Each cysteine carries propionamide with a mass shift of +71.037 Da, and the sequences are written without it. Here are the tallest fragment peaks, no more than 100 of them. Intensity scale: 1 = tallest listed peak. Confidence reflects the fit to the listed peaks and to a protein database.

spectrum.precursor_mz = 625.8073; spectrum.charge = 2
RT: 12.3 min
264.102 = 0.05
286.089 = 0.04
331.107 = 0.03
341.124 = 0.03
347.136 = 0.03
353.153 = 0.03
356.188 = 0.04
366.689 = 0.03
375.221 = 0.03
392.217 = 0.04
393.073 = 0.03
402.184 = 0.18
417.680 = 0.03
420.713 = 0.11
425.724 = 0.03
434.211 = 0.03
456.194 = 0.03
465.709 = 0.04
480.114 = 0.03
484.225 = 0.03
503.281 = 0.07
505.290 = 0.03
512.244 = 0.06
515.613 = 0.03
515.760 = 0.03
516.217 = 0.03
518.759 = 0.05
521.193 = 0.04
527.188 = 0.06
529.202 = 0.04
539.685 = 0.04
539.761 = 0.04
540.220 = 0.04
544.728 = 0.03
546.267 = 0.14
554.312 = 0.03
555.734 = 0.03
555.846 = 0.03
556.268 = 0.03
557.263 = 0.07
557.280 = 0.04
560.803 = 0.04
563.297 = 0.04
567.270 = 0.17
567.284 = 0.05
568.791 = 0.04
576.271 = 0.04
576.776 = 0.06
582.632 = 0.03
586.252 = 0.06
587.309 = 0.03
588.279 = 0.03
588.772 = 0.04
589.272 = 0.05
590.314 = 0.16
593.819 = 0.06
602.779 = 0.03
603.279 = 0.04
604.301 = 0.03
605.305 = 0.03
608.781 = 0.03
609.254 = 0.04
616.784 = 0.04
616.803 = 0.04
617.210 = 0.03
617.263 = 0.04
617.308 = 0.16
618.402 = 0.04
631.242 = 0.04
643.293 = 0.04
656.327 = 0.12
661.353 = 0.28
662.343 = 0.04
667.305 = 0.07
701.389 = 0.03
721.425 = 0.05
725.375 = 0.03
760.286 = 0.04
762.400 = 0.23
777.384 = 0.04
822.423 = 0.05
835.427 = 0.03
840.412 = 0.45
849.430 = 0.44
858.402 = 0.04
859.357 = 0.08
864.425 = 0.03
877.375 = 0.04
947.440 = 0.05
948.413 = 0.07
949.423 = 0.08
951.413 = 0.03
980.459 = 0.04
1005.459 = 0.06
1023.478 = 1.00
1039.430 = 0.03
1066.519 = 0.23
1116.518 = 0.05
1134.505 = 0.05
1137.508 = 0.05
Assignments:
y3 +EVK: 375.22
y5 +GA: 503.28
y6 +S: 590.31
y7 +A: 661.35
y8 +T: 762.40
y9 +S: 849.43
y10 +C: 1023.48
y10²⁺: 512.24
y11²⁺ +Q: 576.27
b3 +VQC: 402.18
y10-H2O: 1005.46
y11-NH3: 1134.51
y11-H2O²⁺: 567.27
b6-H2O: 643.29
b9-NH3: 859.36
precursor-H2O²⁺: 616.80
y11²⁺ iso1: 576.78
Rank 1: VQCSTASGAEVK
Chance of being right: 99%
Elemental formula: C50H87N15O20S; Bonds covered: 8 of 11; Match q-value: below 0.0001; Protein match: Protein phosphatase 1 regulatory subunit 3G (PPP1R3G, B7ZBB8); Taxon: Homo sapiens

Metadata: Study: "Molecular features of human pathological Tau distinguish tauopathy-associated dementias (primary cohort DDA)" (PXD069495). The biological source of the sample is Homo sapiens. Recorded for this sample: material: cerebral cortex; clinical group: chronic traumatic encephalopathy; extract: sarkosyl-insoluble fraction. Proteolysis was carried out with trypsin. Instrument | timsTOF Pro.